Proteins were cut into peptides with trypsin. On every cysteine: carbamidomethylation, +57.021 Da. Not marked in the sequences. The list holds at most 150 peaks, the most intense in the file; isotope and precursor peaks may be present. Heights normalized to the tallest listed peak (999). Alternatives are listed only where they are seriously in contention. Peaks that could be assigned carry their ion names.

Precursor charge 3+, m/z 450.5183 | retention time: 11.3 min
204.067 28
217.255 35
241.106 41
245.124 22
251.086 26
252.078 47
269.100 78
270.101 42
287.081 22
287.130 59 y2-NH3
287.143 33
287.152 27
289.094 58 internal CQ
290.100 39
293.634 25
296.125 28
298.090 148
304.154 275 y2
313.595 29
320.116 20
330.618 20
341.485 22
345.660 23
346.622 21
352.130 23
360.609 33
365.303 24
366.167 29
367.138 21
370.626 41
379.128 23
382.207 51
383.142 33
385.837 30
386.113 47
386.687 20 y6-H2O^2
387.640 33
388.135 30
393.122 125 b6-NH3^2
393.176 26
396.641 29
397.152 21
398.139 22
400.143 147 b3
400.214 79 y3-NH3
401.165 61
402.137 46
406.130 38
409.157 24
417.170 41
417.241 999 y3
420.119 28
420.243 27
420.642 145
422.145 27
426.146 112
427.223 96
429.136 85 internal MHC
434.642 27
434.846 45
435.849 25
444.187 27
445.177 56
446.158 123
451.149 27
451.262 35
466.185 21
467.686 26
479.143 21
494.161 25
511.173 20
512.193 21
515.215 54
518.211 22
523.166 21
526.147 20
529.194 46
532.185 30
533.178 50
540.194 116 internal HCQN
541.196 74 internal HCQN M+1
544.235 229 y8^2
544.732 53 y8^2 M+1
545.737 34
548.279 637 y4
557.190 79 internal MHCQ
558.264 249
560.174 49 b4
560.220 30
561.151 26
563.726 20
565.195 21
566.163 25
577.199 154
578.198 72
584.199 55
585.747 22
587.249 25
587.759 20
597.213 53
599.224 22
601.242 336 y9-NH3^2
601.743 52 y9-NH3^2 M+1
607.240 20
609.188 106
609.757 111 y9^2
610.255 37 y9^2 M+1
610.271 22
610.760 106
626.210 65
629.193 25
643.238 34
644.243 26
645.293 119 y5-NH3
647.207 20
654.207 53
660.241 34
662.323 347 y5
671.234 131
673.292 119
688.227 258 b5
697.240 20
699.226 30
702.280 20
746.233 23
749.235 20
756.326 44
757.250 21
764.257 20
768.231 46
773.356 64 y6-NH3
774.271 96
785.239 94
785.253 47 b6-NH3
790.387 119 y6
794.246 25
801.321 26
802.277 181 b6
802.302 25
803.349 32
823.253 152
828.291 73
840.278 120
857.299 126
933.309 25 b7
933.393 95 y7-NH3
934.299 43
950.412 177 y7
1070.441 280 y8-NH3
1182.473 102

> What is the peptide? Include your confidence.
MMHCQNMLER (confidence 0.99)

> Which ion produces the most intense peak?
The ion at m/z 417.241 is y3, corresponding to the last 3 residues (LER), charge 1+.